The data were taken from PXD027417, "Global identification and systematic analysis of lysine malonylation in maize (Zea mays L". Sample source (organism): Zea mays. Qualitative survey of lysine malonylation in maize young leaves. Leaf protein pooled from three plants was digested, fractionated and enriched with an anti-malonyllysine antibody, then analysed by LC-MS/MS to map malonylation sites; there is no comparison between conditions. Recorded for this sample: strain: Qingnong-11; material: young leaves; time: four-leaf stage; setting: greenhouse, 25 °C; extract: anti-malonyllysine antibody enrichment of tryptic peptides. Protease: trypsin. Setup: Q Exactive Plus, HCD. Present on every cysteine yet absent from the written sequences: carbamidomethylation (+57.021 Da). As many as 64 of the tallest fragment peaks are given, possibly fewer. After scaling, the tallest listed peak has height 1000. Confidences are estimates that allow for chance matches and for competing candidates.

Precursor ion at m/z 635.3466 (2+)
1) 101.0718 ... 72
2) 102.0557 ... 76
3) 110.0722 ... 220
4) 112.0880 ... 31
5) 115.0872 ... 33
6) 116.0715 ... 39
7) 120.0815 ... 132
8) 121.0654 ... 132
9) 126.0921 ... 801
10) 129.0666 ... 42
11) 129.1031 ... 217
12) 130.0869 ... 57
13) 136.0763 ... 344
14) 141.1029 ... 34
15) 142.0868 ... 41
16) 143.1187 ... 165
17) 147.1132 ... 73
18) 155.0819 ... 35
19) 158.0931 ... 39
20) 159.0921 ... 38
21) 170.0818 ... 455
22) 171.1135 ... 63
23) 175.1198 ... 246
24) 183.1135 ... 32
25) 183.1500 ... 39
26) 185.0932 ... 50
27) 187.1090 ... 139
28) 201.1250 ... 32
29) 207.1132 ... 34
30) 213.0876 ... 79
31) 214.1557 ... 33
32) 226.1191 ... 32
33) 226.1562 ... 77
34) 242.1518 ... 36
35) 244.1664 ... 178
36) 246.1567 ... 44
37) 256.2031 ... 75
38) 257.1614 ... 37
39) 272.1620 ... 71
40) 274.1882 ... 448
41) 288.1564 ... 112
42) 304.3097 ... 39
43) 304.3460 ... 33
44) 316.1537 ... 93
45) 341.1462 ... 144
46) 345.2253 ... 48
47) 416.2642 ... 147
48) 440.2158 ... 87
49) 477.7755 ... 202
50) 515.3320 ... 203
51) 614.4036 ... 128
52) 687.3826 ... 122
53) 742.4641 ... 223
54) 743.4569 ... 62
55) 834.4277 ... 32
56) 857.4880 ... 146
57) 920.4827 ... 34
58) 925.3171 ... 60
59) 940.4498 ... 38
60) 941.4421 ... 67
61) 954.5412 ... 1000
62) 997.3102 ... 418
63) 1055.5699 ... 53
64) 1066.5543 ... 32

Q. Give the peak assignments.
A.
175.1198 → y1+ +R
246.1567 → y2+ +A
345.2253 → y3+ +V
416.2642 → y4+ +A
515.3320 → y5+ +V
614.4036 → y6+ +V
742.4641 → y7+ +Q
857.4880 → y8+ +D
954.5412 → y9+ +P
477.7755 → y9++
316.1537 → b2+ +K(mal)T
158.0931 → y1-NH3+
187.1090 → a1+
288.1564 → a2+
242.1518 → int AVA
341.1462 → int PDQ
440.2158 → int PDQV
101.0718 → Imm-Q
112.0880 → Imm-R-NH3
743.4569 → y7+ M+1

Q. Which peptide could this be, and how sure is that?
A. K(mal)TPDQVVAVAR (prob. 0.99)